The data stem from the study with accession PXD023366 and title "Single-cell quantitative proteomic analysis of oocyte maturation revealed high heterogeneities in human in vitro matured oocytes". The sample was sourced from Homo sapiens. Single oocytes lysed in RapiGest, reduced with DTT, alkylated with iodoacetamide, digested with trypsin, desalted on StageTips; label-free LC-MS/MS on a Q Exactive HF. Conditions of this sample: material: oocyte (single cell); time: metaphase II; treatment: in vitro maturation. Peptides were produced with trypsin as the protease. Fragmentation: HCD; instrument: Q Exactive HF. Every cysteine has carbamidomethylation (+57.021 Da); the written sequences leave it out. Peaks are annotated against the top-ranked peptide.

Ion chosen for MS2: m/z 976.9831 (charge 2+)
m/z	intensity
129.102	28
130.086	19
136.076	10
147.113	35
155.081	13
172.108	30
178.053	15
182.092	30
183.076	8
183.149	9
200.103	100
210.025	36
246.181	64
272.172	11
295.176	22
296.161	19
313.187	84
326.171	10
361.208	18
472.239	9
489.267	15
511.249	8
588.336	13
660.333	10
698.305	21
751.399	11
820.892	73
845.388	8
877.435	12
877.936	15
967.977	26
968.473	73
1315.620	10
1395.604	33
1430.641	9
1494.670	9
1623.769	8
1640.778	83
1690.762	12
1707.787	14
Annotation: 147.113: y1, 246.181: y2, 361.208: y3, 489.267: y4, 588.336: y5, 751.399: y6, 1430.641: y12, 1640.778: y14, 820.892: y14^2+, 877.435: y15^2+, 200.103: b2, 313.187: b3, 660.333: b6, 1707.787: b15, 129.102: y1-H2O, 130.086: y1-NH3, 472.239: y4-NH3, 182.092: b2-H2O, 183.076: b2-NH3, 295.176: b3-H2O, 296.161: b3-NH3, 1690.762: b15-NH3, 172.108: a2, 967.977: precursor-H2O^2+, 968.473: precursor-NH3^2+, 136.076: Y immonium, 877.936: y15^2+ iso1
Assignment: QAIPLDENEGIYVQDVK plus a sodium ion in place of a proton (+21.982 Da), site not determined
Chance of being right: 0.90
Source protein: Major vault protein (MVP, Q14764) | Position in protein: 378-394 | Taxon: Homo sapiens